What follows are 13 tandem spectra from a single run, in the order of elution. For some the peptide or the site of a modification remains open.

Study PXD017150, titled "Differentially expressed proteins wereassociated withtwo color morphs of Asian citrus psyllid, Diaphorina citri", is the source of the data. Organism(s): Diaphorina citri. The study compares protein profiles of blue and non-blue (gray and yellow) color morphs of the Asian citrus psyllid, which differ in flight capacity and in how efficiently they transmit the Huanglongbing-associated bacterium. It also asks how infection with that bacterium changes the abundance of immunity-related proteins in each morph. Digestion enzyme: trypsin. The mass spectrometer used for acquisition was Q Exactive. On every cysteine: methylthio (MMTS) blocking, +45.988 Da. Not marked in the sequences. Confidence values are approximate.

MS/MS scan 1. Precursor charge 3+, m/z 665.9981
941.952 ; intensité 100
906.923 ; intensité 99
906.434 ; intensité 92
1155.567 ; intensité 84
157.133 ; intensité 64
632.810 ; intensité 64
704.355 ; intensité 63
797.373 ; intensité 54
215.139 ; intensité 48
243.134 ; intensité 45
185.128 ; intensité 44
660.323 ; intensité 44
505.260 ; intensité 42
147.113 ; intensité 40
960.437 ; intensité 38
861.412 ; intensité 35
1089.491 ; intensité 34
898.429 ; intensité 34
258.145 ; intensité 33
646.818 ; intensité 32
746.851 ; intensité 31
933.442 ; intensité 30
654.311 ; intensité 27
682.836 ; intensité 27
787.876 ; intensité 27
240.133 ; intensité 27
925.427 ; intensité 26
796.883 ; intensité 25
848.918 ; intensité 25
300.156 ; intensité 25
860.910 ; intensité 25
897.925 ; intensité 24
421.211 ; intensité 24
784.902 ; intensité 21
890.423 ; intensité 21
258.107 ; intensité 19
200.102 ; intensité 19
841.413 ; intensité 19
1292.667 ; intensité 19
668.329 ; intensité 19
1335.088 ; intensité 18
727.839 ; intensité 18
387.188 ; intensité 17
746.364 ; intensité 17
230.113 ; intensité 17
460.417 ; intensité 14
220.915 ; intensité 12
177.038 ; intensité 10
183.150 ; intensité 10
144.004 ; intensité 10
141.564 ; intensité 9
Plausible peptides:
1. LADELRAE(+14.02)QDHAQTQEK: 0.40
2. LADE(+14.02)LRAEQDHAQTQEK: 0.20
3. LADELR(+14.02)AEQDHAQTQEK: 0.15
4. LADELRAEQD(+14.02)HAQTQEK: 0.10
Neutral mass: 1994.972 Da
Fragment ions (best match): {"147.113": "y1", "505.260": "y4", "704.355": "y6", "841.413": "y7", "421.211": "y7^2", "727.839": "y12^2", "848.918": "y14^2", "906.434": "y15^2", "941.952": "y16^2", "185.128": "b2", "300.156": "b3", "1155.567": "b10", "646.818": "b11^2", "746.364": "b13^2", "796.883": "b14^2", "860.910": "b15^2", "925.427": "b16^2", "258.145": "y2-18", "387.188": "y3-17", "897.925": "y15-17^2", "933.442": "y16-17^2", "787.876": "b14-18^2", "157.133": "a2", "660.323": "p-17^3", "200.102": "internal AQ", "215.139": "internal EL-28", "230.113": "internal QT", "243.134": "internal EL", "258.107": "internal QE", "861.412": "b15^2 isotope", "898.429": "y15-17^2 isotope"}

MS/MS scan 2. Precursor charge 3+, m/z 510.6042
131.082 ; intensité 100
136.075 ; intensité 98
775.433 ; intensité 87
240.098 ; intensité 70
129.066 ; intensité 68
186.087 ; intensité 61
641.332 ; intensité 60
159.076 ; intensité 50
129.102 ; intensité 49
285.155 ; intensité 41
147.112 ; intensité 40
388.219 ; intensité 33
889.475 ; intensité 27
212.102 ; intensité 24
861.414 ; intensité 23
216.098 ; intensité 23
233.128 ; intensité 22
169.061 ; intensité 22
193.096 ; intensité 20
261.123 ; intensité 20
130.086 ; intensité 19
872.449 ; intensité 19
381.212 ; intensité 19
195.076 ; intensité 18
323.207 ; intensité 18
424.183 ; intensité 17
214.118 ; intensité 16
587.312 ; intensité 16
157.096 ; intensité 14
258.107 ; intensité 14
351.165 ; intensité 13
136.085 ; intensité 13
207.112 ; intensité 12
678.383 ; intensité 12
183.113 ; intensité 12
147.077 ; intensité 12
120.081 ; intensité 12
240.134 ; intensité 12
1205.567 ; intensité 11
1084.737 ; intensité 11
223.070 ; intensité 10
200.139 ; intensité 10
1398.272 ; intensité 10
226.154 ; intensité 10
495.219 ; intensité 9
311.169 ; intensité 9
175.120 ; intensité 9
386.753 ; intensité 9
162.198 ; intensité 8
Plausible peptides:
1. EQVGQVNPPKYE(+14.02)K: 0.80
2. EQVGQVNPPK(+14.02)YEK: 0.10
Neutral mass: 1528.791 Da
Fragment ions (best match): {"147.112": "y1", "678.383": "y5", "775.433": "y6", "388.219": "y6^2", "889.475": "y7", "587.312": "y10^2", "258.107": "b2", "129.102": "y1-18", "130.086": "y1-17", "872.449": "y7-17", "240.098": "b2-18", "285.155": "internal QVG", "311.169": "internal VNP", "323.207": "internal PPK", "136.075": "Y immonium"}

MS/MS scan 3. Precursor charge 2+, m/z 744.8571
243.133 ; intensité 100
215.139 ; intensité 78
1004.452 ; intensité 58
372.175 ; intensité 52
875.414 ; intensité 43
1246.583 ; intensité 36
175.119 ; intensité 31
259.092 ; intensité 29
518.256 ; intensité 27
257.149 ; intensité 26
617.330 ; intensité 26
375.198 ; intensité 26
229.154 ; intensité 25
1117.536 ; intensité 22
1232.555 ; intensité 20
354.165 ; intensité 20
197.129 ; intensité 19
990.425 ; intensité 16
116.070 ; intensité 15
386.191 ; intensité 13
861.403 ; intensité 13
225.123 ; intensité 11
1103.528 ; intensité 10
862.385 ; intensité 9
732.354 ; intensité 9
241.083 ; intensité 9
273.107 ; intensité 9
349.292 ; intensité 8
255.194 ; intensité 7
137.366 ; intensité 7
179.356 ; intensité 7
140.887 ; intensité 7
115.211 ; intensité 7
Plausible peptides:
1. IEELEEEVE(+14.02)AER: 0.85
2. something unlisted: 0.15
Calculated monoisotopic mass: 1487.6991 Da
Intensity explained: 71%
Cleavages seen: 8 of 11
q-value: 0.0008
Neutral mass: 1487.700 Da
Fragment ions: {"175.119": "y1", "375.198": "y3", "518.256": "y4", "617.330": "y5", "875.414": "y7", "1004.452": "y8", "1117.536": "y9", "1246.583": "y10", "243.133": "b2", "372.175": "b3", "225.123": "b2-18", "354.165": "b3-18", "215.139": "a2", "241.083": "internal EE-18", "259.092": "internal EE"}

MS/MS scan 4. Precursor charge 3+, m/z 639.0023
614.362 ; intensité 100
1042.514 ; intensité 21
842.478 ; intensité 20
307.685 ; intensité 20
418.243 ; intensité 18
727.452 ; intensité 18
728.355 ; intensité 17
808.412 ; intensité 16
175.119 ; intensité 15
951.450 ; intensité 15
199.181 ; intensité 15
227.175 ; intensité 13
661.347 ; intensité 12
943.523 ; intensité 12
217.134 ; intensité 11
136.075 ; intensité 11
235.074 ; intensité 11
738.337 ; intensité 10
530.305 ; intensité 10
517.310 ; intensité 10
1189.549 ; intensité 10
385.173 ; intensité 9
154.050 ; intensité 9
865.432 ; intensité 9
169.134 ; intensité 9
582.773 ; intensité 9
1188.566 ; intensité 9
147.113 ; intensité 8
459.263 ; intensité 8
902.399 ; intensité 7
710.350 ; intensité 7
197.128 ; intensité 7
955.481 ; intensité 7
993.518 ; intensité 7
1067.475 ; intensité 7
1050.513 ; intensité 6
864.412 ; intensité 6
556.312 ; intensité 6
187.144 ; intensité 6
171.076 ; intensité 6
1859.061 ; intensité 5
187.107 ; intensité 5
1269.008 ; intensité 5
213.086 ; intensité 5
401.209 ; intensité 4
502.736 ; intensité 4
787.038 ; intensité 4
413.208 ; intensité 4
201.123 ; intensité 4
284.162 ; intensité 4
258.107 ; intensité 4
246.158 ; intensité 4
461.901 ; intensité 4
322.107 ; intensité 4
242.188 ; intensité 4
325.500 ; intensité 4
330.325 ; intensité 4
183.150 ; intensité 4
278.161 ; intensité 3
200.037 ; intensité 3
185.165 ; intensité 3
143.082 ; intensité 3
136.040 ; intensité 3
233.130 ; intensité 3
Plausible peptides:
1. SAKPTAN(+0.98)GPFTDLPVSGVR: 0.98
Calculated monoisotopic mass: 1913.9847 Da
Intensity explained: 47%
Cleavages seen: 10 of 18
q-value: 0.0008
Neutral mass: 1913.985 Da
Fragment ions: {"175.119": "y1", "418.243": "y4", "517.310": "y5", "614.362": "y6", "307.685": "y6^2", "727.452": "y7", "842.478": "y8", "943.523": "y9", "556.312": "b6", "728.355": "b8", "413.208": "b9^2", "1188.566": "b12", "401.209": "y4-17", "710.350": "b8-18", "169.134": "internal PV-28", "187.107": "internal VS", "197.128": "internal PV", "284.162": "internal PVS", "385.173": "internal PTAN(+0.98)"}

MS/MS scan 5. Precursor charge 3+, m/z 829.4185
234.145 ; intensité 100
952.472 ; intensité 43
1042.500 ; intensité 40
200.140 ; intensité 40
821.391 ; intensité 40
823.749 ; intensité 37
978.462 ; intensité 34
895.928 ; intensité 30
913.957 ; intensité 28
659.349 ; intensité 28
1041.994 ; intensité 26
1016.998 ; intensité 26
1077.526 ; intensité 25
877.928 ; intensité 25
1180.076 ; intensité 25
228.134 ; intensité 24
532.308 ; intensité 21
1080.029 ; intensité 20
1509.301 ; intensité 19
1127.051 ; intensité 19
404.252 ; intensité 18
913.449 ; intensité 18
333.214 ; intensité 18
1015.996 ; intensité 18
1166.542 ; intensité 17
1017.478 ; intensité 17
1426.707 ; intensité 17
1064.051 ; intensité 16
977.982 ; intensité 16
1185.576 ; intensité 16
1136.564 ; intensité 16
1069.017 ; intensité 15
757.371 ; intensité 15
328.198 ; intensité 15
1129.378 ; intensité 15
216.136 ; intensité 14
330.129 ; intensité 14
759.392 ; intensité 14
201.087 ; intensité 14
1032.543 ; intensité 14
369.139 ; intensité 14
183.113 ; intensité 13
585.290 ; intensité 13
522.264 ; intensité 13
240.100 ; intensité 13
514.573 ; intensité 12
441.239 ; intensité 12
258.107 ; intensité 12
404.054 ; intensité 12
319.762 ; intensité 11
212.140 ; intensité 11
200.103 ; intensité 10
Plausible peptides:
1. KAQQELE(+14.02)EAEERADLAEQAVSK: 0.20
2. KAQQELEE(+14.02)AEERADLAEQAVSK: 0.20
3. KAQQELEEAE(+14.02)ERADLAEQAVSK: 0.15
4. KAQQELEEAEE(+14.02)RADLAEQAVSK: 0.15
5. something unlisted: 0.30
Neutral mass: 2485.234 Da
Fragment ions (best match): {"234.145": "y2", "333.214": "y3", "404.252": "y4", "532.308": "y5", "1015.996": "y18^2", "1080.029": "y19^2", "200.140": "b2", "328.198": "b3", "821.391": "b14^2", "877.928": "b15^2", "913.449": "b16^2", "977.982": "b17^2", "1041.994": "b18^2", "1077.526": "b19^2", "1127.051": "b20^2", "216.136": "y2-18", "183.113": "b2-17", "952.472": "b8-18", "1069.017": "b19-17^2", "823.749": "p-17^3", "200.103": "internal AQ", "201.087": "internal EA", "240.100": "internal QE-18", "258.107": "internal QE", "330.129": "internal EAE", "913.957": "b16^2 isotope", "1042.500": "b18^2 isotope"}

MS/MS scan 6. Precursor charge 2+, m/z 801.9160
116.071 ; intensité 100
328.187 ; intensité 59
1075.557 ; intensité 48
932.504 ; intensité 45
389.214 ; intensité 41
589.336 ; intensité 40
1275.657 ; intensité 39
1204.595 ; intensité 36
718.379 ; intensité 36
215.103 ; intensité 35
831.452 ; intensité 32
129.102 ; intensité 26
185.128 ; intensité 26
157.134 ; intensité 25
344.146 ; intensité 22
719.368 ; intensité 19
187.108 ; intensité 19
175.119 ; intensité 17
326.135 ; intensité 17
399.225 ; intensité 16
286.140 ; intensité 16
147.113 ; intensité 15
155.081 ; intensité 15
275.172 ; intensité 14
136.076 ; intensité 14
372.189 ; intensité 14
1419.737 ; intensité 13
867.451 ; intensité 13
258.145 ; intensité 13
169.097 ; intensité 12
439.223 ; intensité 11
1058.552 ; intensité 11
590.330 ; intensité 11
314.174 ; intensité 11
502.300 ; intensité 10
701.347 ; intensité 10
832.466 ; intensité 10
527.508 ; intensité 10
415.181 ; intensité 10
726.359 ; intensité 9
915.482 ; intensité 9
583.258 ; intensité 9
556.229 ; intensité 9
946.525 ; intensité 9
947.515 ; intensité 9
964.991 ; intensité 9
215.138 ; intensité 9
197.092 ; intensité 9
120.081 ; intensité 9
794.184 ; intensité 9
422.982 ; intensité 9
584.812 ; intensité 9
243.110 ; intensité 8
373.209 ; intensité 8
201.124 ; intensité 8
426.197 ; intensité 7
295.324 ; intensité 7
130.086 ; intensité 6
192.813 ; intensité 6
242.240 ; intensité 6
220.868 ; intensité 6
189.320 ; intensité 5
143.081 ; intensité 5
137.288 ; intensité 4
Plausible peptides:
1. LAE(+14.02)AEE(+14.02)TIESLNQK: 0.90
Calculated monoisotopic mass: 1601.8148 Da
Intensity explained: 65%
Cleavages seen: 12 of 13
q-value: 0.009
Neutral mass: 1601.817 Da
Fragment ions: {"147.113": "y1", "275.172": "y2", "389.214": "y3", "502.300": "y4", "589.336": "y5", "718.379": "y6", "831.452": "y7", "932.504": "y8", "1075.557": "y9", "1204.595": "y10", "1275.657": "y11", "185.128": "b2", "328.187": "b3", "399.225": "b4", "129.102": "y1-18", "130.086": "y1-17", "258.145": "y2-17", "372.189": "y3-17", "701.347": "y6-17", "915.482": "y8-17", "867.451": "b8-18", "157.134": "a2", "187.108": "internal AE(+14.02)-28", "197.092": "internal AE(+14.02)-18", "201.124": "internal SL", "215.103": "internal AE(+14.02)", "215.138": "internal TI", "243.110": "internal NQ", "286.140": "internal AE(+14.02)A", "326.135": "internal E(+14.02)AE-18", "344.146": "internal E(+14.02)AE", "415.181": "internal AE(+14.02)AE"}

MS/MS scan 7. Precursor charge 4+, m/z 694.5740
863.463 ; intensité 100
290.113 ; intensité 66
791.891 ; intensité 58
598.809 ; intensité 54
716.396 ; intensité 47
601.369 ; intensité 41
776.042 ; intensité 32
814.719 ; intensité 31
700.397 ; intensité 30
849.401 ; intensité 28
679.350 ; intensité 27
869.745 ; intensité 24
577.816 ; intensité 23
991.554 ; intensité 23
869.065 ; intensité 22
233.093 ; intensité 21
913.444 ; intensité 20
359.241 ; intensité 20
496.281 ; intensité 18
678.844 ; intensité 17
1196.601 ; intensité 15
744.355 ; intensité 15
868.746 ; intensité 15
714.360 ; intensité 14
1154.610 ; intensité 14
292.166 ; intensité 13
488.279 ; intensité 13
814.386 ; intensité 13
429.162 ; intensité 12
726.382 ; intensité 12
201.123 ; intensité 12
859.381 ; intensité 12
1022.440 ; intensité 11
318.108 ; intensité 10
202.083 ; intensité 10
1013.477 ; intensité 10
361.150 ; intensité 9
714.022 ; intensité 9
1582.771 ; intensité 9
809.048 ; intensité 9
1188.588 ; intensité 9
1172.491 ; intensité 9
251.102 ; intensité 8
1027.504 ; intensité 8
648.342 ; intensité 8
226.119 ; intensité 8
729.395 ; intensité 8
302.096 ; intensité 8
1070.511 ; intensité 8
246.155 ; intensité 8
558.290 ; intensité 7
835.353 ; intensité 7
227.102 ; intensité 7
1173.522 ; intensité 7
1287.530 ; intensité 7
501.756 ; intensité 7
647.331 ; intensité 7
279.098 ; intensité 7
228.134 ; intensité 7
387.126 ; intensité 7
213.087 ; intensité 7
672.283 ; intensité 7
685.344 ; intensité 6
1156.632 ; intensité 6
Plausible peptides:
1. GNYN(+0.98)GESNIKDPESDYKFDLELAR: 0.40
2. GNYNGESN(+0.98)IKDPESDYKFDLELAR: 0.35
3. GN(+0.98)YNGESNIKDPESDYKFDLELAR: 0.15
Neutral mass: 2774.267 Da
Fragment ions (best match): {"246.155": "y2", "359.241": "y3", "488.279": "y4", "601.369": "y5", "716.396": "y6", "863.463": "y7", "991.554": "y8", "496.281": "y8^2", "1154.610": "y9", "577.816": "y9^2", "678.844": "y11^2", "1582.771": "y13", "791.891": "y13^2", "849.401": "y14^2", "913.444": "y15^2", "1070.511": "y18^2", "714.022": "y18^3", "776.042": "y20^3", "814.386": "y21^3", "868.746": "y22^3", "318.108": "b3-17", "202.083": "internal SN", "213.087": "internal DP", "227.102": "internal PE", "228.134": "internal NI", "251.102": "internal YN(+0.98)-28", "279.098": "internal YN(+0.98)", "292.166": "internal YK", "302.096": "internal N(+0.98)GE", "429.162": "internal DPES", "679.350": "y11^2 isotope", "714.360": "y18^3 isotope", "814.719": "y21^3 isotope"}

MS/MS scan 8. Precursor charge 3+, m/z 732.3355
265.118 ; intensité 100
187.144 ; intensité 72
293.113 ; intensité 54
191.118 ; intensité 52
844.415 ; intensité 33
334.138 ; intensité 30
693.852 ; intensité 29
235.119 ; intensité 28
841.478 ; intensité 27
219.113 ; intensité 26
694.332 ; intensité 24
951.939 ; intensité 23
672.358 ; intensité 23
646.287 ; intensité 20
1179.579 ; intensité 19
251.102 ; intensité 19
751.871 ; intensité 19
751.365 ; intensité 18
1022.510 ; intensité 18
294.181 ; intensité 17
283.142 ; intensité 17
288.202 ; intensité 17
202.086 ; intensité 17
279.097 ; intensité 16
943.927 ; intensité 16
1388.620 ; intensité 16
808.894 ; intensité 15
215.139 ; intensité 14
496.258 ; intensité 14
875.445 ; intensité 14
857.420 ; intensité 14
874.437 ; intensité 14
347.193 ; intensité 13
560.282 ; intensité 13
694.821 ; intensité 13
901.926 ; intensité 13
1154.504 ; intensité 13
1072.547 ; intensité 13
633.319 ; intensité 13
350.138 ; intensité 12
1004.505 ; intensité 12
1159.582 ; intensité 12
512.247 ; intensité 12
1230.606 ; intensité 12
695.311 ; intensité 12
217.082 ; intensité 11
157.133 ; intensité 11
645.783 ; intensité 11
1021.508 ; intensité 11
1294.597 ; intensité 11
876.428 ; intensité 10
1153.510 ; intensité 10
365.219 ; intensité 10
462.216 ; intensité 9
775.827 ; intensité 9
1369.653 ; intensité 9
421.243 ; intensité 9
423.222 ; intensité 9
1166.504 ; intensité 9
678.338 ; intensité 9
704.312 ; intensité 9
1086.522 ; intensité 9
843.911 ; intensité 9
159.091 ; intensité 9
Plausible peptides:
1. YETDANN(+0.98)GVAHFLEHMAFK: 0.95
Calculated monoisotopic mass: 2193.9790 Da
Intensity explained: 32%
Cleavages seen: 12 of 18
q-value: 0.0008
Neutral mass: 2193.985 Da
Fragment ions: {"294.181": "y2", "365.219": "y3", "496.258": "y4", "633.319": "y5", "875.445": "y7", "1022.510": "y8", "1159.582": "y9", "1230.606": "y10", "693.852": "y12^2", "751.365": "y13^2", "843.911": "y15^2", "951.939": "y17^2", "293.113": "b2", "1004.505": "y8-18", "265.118": "a2", "751.871": "y13^2 isotope"}

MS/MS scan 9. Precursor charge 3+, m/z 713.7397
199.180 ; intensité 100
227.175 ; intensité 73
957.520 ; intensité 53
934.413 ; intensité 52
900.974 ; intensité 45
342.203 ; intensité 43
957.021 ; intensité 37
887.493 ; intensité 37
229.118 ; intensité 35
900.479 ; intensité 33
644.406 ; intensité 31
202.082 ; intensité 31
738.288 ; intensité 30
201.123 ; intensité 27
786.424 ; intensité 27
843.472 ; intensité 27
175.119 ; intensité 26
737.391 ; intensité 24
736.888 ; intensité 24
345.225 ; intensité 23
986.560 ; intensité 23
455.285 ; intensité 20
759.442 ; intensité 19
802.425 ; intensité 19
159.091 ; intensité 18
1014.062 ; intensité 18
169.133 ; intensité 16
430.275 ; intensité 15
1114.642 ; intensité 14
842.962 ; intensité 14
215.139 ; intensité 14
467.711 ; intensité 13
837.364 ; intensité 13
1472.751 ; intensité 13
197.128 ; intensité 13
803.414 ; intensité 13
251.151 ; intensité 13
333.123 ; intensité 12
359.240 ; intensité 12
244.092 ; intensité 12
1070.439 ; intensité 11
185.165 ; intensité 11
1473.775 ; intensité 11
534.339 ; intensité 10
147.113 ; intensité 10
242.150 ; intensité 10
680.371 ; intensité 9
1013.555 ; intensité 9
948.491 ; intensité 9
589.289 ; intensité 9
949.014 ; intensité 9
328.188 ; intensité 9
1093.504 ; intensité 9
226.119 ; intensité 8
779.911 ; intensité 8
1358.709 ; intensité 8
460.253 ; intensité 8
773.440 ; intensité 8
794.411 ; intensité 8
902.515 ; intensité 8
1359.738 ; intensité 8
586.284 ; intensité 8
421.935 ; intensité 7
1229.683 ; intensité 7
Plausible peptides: unidentified
Neutral mass: 2138.197 Da

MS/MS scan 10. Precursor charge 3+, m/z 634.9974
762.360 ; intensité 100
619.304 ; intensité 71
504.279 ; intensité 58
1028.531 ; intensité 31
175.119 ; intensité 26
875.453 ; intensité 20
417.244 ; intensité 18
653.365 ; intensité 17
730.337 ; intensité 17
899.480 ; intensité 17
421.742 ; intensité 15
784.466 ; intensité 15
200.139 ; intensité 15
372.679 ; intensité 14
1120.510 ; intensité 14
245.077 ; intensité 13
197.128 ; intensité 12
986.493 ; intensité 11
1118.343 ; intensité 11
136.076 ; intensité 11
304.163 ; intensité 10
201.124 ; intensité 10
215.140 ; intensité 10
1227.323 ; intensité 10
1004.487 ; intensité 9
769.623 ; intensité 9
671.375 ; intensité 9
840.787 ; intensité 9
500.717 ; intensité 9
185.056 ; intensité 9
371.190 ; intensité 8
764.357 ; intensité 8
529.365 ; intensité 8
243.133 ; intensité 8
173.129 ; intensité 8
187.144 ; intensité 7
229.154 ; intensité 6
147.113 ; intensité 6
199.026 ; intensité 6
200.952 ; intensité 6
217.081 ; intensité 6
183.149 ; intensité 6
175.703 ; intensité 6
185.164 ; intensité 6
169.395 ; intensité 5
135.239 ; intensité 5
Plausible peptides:
1. AKLEQTLDELE(+14.02)DSLER: 0.90
Calculated monoisotopic mass: 1901.9582 Da
Intensity explained: 74%
Cleavages seen: 11 of 15
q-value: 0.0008
Neutral mass: 1901.970 Da
Fragment ions: {"175.119": "y1", "304.163": "y2", "417.244": "y3", "504.279": "y4", "619.304": "y5", "762.360": "y6", "875.453": "y7", "1004.487": "y8", "200.139": "b2", "671.375": "b6", "784.466": "b7", "899.480": "b8", "1028.531": "b9", "372.679": "y6-18^2", "986.493": "y8-18", "653.365": "b6-18", "173.129": "internal SL-28", "187.144": "internal TL-28", "197.128": "internal TL-18", "201.124": "internal SL", "215.140": "internal TL", "217.081": "internal DE-28", "243.133": "internal LE", "245.077": "internal DE", "371.190": "internal LEQ"}

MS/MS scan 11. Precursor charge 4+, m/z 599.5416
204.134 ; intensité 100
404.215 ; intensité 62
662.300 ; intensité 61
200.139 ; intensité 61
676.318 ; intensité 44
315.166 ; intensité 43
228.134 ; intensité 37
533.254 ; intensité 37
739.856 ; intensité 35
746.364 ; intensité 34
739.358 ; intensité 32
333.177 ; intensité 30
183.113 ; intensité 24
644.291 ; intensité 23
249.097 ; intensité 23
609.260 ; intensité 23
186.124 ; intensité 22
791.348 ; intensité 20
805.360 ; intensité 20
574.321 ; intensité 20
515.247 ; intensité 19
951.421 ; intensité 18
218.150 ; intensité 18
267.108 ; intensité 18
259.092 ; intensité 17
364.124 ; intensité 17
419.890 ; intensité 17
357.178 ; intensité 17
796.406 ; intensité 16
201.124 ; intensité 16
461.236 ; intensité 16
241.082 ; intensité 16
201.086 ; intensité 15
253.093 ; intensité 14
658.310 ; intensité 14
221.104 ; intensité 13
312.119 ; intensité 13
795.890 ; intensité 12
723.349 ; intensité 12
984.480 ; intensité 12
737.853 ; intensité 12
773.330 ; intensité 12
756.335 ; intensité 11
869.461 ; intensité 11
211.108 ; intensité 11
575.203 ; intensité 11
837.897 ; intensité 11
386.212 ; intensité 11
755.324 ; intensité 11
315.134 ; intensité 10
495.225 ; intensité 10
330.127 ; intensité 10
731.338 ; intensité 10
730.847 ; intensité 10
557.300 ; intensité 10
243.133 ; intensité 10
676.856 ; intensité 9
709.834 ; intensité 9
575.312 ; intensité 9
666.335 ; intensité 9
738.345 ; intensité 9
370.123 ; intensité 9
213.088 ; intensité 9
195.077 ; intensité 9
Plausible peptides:
1. NLEHDIDNIRE(+14.02)QLEEEAEGK: 0.40
2. NLEHDIDNIREQLE(+14.02)EEAEGK: 0.20
3. NLEHDIDNIR(+14.02)EQLEEEAEGK: 0.15
4. NLEHDIDNIREQLEE(+14.02)EAEGK: 0.10
5. something unlisted: 0.15
Neutral mass: 2394.137 Da
Fragment ions (best match): {"204.134": "y2", "333.177": "y3", "404.215": "y4", "533.254": "y5", "662.300": "y6", "791.348": "y7", "666.335": "y11^2", "723.349": "y18^3", "228.134": "b2", "357.178": "b3", "609.260": "b5", "951.421": "b8", "746.364": "b12^2", "731.338": "b18^3", "186.124": "y2-18", "315.166": "y3-18", "515.247": "y5-18", "644.291": "y6-18", "773.330": "y7-18", "211.108": "b2-17", "737.853": "b12-17^2", "200.139": "a2", "201.086": "internal EA", "241.082": "internal EE-18", "243.133": "internal LE", "249.097": "internal EH-18", "253.093": "internal HD", "259.092": "internal EE", "267.108": "internal EH", "312.119": "internal EEA-18", "330.127": "internal EEA"}

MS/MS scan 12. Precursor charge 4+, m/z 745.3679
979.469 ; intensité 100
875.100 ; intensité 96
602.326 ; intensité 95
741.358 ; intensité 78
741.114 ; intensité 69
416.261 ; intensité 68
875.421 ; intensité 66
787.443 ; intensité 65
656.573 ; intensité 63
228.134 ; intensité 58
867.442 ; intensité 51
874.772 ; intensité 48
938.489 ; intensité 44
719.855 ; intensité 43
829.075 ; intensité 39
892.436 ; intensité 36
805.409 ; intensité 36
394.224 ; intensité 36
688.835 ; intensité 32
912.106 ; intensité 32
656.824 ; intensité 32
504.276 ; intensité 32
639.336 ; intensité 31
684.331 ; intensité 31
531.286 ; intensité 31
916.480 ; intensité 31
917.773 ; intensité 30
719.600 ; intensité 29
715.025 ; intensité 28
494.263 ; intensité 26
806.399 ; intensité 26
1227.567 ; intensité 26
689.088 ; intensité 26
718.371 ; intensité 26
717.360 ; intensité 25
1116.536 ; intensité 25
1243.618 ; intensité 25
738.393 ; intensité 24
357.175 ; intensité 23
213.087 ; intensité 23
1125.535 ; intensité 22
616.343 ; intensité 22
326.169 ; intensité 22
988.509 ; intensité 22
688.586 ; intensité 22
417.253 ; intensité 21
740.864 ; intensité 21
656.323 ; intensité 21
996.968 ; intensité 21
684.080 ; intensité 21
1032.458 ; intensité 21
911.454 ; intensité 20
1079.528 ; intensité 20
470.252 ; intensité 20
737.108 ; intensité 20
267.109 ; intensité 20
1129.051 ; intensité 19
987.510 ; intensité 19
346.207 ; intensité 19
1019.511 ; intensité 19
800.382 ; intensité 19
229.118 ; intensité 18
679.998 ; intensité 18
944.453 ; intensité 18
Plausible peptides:
1. NLEHDIDNIRE(+14.02)QLEEEAEGKADLQR: 0.10
2. NLEHDIDNIREQLE(+14.02)EEAEGKADLQR: 0.10
3. NLEHDIDNIREQLEE(+14.02)EAEGKADLQR: 0.05
4. NLEHDIDNIREQLEEE(+14.02)AEGKADLQR: 0.05
5. something unlisted: 0.70
Neutral mass: 2977.442 Da
Fragment ions (best match): {"416.261": "y3", "531.286": "y4", "602.326": "y5", "787.443": "y7", "394.224": "y7^2", "916.480": "y8", "987.510": "y9", "494.263": "y9^2", "1129.051": "y19^2", "829.075": "y21^3", "874.772": "y22^3", "656.323": "y22^4", "917.773": "y23^3", "688.586": "y23^4", "228.134": "b2", "357.175": "b3", "740.864": "p-18^4", "741.114": "p-17^4", "656.573": "y22^4 isotope", "656.824": "y22^4 2nd isotope", "688.835": "y23^4 isotope", "689.088": "y23^4 2nd isotope", "741.358": "p-17^4 isotope", "875.100": "y22^3 isotope", "988.509": "y9 isotope"}

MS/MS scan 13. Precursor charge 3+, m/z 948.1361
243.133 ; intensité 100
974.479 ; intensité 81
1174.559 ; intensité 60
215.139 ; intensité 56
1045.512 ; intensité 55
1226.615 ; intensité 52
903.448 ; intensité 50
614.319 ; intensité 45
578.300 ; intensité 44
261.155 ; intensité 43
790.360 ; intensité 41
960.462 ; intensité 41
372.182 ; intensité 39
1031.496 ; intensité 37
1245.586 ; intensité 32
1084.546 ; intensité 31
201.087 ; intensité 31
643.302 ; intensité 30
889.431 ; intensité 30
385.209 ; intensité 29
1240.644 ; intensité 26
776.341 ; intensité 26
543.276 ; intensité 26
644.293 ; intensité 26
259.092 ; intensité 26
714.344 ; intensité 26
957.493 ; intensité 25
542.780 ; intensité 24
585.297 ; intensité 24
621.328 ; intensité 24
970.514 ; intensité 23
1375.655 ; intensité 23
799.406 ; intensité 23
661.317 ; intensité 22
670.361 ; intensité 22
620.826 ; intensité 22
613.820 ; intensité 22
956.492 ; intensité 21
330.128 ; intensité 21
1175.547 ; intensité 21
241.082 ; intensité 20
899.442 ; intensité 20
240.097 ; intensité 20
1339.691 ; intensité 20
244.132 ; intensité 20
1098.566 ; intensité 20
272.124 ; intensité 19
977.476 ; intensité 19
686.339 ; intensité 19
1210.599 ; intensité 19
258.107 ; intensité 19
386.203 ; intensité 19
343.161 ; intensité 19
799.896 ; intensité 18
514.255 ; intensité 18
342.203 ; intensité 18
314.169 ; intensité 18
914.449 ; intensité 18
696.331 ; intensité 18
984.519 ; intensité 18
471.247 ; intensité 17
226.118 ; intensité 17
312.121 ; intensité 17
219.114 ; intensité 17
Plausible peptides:
1. LEVEKDELQAALEEAEAALEQEE(+14.02)NK: 0.70
2. LEVEKDELQAALEEAEAALEQE(+14.02)ENK: 0.20
Neutral mass: 2841.386 Da
Fragment ions (best match): {"261.155": "y2", "661.317": "y5", "790.360": "y6", "903.448": "y7", "974.479": "y8", "1045.512": "y9", "1174.559": "y10", "1245.586": "y11", "243.133": "b2", "342.203": "b3", "471.247": "b4", "956.492": "b8", "1084.546": "b9", "542.780": "b9^2", "578.300": "b10^2", "1226.615": "b11", "613.820": "b11^2", "1339.691": "b12", "670.361": "b12^2", "799.406": "b14^2", "899.442": "b16^2", "244.132": "y2-17", "386.203": "y3-18", "643.302": "y5-18", "644.293": "y5-17", "514.255": "y9-18^2", "799.896": "y14-18^2", "215.139": "a2", "201.087": "internal EA", "240.097": "internal EQ-18", "241.082": "internal EE-18", "258.107": "internal EQ", "259.092": "internal EE", "272.124": "internal AEA", "312.121": "internal EEA-18", "314.169": "internal ALE", "330.128": "internal EEA", "343.161": "internal AEAA", "385.209": "internal AALE", "957.493": "b8 isotope"}